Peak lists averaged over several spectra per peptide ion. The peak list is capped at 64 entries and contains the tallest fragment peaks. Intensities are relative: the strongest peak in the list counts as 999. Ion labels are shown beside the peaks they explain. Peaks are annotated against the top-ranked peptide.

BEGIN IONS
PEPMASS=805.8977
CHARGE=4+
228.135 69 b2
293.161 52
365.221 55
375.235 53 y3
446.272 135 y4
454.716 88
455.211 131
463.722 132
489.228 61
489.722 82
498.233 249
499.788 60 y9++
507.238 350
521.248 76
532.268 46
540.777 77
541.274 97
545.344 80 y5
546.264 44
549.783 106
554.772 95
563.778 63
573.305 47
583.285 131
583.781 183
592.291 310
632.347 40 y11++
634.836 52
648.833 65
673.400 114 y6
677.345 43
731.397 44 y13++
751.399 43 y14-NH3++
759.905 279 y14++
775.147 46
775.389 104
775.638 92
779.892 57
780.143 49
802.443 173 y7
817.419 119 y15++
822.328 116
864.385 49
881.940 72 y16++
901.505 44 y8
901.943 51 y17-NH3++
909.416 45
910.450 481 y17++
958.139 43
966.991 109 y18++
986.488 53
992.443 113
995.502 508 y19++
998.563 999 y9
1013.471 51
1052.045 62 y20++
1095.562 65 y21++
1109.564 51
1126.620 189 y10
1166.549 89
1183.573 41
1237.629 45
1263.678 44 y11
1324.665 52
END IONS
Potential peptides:
1) QVM[Carbamidomethyl]VYTHDSIGLGEDGPTHQPVEQVASLR - fairly high
2) QVMVYTH[Carbamidomethyl]DSIGLGEDGPTHQPVEQVASLR - very low
Share of listed intensity explained: 51%
Cleavages seen: 19 of 28
From protein: Transketolase 1 (tktA, P27302)
Location: 455-483
Order taken from the database: Q1-V2, M3-D8, P17-T18, S27-R29

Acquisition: Sample: Escherichia coli. Fragmentation type: HCD.